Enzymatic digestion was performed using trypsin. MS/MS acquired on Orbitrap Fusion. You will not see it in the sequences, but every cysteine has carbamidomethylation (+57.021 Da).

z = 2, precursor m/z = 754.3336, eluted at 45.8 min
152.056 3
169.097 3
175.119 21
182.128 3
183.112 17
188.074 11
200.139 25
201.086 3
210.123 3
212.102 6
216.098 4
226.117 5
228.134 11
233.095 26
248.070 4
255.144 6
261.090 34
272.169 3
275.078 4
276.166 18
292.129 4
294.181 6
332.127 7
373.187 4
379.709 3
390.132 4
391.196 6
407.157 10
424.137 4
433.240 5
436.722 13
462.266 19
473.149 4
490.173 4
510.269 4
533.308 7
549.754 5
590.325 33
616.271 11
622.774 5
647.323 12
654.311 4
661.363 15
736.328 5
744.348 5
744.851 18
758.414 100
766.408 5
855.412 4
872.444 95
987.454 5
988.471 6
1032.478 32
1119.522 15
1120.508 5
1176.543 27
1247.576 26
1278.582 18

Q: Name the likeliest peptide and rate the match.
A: MEAGSCNPAGASVTR
Match confidence: 99%

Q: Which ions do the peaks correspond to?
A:
m/z 169.10: int(PA)
m/z 175.12: y1
m/z 201.09: int(EA)
m/z 212.10: int(NP)
m/z 216.10: int(AGS)
m/z 226.12: int(PAG)
m/z 233.10: a2
m/z 248.07: int(SC)
m/z 261.09: b2
m/z 275.08: int(CN)
m/z 276.17: y2
m/z 332.13: b3
m/z 379.71: y8++
m/z 462.27: y4
m/z 533.31: y5
m/z 590.33: y6
m/z 661.36: y7
m/z 758.41: y8
m/z 1032.48: y10
m/z 1119.52: y11
m/z 1176.54: y12
m/z 1247.58: y13
Apparently also in the isolation window: QVYQDPQHAYTR [z=2] - b2 228.13, b3 391.20, y4 510.27, y5 647.32, y10 1278.58